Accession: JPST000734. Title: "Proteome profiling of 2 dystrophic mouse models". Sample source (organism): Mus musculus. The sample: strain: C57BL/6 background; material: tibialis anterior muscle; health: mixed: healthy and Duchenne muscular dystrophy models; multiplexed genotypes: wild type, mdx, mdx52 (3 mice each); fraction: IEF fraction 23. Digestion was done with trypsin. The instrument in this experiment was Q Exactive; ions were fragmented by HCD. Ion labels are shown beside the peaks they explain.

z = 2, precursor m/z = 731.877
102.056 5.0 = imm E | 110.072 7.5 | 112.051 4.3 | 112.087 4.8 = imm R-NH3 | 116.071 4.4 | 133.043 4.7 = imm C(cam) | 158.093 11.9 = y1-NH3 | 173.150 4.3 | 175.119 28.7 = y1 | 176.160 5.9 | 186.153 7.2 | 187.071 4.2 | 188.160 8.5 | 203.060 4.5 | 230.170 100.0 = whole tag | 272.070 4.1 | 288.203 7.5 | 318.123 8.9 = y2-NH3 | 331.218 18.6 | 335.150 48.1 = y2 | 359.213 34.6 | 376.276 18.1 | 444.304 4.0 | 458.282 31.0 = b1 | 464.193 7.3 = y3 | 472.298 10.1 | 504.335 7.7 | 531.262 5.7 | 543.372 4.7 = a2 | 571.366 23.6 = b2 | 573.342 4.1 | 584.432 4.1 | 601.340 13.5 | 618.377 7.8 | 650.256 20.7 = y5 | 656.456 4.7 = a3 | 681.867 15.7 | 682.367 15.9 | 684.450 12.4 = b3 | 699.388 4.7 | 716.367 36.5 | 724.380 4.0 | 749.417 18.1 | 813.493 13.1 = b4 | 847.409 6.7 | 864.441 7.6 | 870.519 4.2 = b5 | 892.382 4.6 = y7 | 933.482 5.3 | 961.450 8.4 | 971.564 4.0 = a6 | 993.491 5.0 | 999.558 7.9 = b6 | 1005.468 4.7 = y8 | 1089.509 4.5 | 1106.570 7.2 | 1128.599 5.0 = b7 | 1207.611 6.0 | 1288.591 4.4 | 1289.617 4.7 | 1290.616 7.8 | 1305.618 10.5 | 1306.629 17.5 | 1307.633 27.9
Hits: {"(tmt)-K(succ)LLEGEEC(cam)R": "probable, 90%"}
Modified residues: a TMT 6/10/11-plex tag on the N-terminus, succinylation on K1 and carbamidomethylation on C8; Share of listed intensity explained: 47%; Neutral mass: 1461.739 Da; Stretches of unproven order: none